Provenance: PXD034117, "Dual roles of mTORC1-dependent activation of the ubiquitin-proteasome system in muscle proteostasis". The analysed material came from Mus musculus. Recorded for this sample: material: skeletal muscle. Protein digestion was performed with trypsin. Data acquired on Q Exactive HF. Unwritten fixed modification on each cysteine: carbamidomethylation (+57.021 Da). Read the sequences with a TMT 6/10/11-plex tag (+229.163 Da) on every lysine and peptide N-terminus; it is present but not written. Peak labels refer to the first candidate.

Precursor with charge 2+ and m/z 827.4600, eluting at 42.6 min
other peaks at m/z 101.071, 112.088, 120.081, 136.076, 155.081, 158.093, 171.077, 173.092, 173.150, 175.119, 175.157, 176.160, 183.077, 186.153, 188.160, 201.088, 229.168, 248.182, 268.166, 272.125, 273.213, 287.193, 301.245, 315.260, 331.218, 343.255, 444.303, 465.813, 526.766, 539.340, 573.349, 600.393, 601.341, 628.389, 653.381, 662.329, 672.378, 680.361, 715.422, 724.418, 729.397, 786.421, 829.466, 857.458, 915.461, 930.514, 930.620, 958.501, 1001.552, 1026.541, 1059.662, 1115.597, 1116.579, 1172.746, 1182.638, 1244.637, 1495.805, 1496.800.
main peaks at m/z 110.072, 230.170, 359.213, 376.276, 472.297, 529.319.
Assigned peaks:
imm. Y 136.08
cleaved tag 230.17
a1 331.22
b1 359.21
y1 376.28
a2 444.30
b2 472.30
b3 529.32
y2 539.34
a4 600.39
b4 628.39
y3 653.38
b5 715.42
y4 724.42
b7 930.51
b8 1001.55
y7 1026.54
b9 1115.60
y9 1182.64
Leading candidate: ELGVSTNANYK, fairly high
Elemental formula: C67[13C]8H122N16[15N]2O23
Error: -5.1 ppm
Cleavages seen: 9 of 10
Protein match: Ubiquitin-like domain-containing CTD phosphatase 1 (Ublcp1, Q8BGR9)
Precursor neutral mass: 1652.905 Da